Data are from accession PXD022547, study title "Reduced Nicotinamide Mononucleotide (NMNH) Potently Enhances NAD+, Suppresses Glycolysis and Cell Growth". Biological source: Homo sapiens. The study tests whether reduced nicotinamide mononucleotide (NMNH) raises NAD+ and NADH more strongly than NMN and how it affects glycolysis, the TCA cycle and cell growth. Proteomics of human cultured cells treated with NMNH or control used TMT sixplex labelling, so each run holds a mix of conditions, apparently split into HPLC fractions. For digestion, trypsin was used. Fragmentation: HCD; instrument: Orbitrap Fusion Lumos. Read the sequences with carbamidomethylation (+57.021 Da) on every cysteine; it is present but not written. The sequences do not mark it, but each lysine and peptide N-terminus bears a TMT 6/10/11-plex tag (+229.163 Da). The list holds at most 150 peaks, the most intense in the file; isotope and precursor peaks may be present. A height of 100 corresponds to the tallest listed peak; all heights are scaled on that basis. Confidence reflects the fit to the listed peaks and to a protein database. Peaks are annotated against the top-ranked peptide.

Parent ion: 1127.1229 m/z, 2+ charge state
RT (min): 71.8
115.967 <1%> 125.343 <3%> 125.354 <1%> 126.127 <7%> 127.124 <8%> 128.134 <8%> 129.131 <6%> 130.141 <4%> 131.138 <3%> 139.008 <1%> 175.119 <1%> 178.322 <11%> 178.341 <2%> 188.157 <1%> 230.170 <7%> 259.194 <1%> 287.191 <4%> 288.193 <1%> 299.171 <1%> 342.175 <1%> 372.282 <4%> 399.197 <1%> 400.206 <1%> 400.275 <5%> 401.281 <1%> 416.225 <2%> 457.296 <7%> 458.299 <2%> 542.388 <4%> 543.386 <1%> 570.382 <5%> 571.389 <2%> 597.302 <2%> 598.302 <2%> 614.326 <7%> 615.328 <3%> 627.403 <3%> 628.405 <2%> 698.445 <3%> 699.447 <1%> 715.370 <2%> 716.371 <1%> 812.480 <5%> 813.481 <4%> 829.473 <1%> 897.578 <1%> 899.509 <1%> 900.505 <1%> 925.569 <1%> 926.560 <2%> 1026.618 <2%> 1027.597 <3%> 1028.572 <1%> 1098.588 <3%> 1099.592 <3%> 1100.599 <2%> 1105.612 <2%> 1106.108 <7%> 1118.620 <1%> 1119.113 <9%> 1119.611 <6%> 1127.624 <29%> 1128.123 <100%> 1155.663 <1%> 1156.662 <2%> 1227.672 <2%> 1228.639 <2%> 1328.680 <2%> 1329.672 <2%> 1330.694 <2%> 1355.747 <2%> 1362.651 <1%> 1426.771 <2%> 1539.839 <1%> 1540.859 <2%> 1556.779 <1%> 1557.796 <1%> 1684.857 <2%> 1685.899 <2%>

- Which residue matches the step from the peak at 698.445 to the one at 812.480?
  A residue mass of 114.043, that of asparagine (N), matches the observed gap of 114.035.

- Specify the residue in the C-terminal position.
  That is arginine (R).

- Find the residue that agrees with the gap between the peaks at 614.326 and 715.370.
  Gap: 101.044 | Match: threonine (T) | Residue mass: 101.048

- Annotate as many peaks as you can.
  175.119 = y1 +R, 416.225 = y4 +GPS, 614.326 = y6 +PT, 715.370 = y7 +T, 1098.588 = y11, 1328.680 = y13 +TE, 287.191 = b1 +G, 400.275 = b2 +L, 457.296 = b3 +G, 570.382 = b4 +L, 627.403 = b5 +G, 698.445 = b6 +A, 812.480 = b7 +N, 925.569 = b8 +L, 1026.618 = b9 +T, 1155.663 = b10 +E, 342.175 = y3-17, 399.197 = y4-17, 597.302 = y6-17, 259.194 = a1, 372.282 = a2, 542.388 = a4, 897.578 = a8, 1118.620 = p-17^2, 299.171 = internal ANL, 230.170 = cleaved tag, 126.127 = tag reporter, 127.124 = tag reporter, 128.134 = tag reporter, 129.131 = tag reporter, 130.141 = tag reporter, 131.138 = tag reporter, 288.193 = b1 iso1, 401.281 = b2 iso1, 458.299 = b3 iso1, 571.389 = b4 iso1, 615.328 = y6 iso1, 628.405 = b5 iso1, 699.447 = b6 iso1, 716.371 = y7 iso1, 813.481 = b7 iso1, 1099.592 = y11 iso1, 1100.599 = y11 iso2, 1329.672 = y13 iso1

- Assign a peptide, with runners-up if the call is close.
  * GLGLGANLTEAQALTPTGPSR - 99%

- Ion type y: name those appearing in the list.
  y1, y4, y6, y7, y11 and y13.

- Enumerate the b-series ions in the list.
  b1, b2, b3, b4, b5, b6, b7, b8, b9 and b10.

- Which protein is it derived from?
  G-patch domain and KOW motifs-containing protein (GPKOW, Q92917), residues 202 to 222.